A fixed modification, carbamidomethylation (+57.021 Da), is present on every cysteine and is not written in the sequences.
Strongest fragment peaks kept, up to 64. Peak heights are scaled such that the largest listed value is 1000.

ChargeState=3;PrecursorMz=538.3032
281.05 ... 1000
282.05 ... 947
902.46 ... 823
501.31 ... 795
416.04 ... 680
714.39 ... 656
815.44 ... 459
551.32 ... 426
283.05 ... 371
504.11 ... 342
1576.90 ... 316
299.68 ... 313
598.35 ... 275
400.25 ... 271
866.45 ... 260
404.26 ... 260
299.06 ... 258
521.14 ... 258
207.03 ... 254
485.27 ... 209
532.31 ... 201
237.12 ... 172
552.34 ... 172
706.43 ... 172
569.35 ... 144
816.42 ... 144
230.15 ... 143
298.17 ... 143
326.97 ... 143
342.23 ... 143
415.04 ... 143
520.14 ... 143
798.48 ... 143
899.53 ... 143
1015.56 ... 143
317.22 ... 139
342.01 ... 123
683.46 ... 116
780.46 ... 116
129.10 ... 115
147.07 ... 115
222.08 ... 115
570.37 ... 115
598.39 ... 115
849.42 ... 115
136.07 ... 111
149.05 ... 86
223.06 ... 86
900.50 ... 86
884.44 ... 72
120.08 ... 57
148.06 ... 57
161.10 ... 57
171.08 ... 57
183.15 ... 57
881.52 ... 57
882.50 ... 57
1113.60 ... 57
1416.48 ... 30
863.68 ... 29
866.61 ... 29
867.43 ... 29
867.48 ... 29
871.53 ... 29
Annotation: 902.46 y(8) | 501.31 b(5) | 714.39 y(6) | 815.44 y(7) | 551.32 y(5) | 299.68 b(6)++ | 598.35 b(6) | 404.26 y(4) | 532.31 precursor-H2O+++ | 230.15 b(2) | 798.48 b(8) | 899.53 b(9) | 1015.56 y(9) | 317.22 y(3) | 780.46 b(8)-H2O | 129.10 y(1)-H2O | 570.37 a(6) | 136.07 immonium Y | 884.44 y(8)-H2O | 120.08 immonium F | 881.52 b(9)-H2O | 882.50 b(9)-NH3 | 871.53 a(9)
Call: TKTGLPLSTYFSAVK
Confidence in the match: 99%
Modifications: none; Molecular formula: C75H121N17O22; Error: +0.3 ppm; Bonds covered: 9 of 14; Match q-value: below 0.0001; Order not shown by the fragments: T1-K2, T3-L5, A13-K15

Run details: Species: Sus scrofa domesticus. Sample details: material: spermatozoa. Proteins were proteolysed with trypsin. Data were collected on TripleTOF 5600.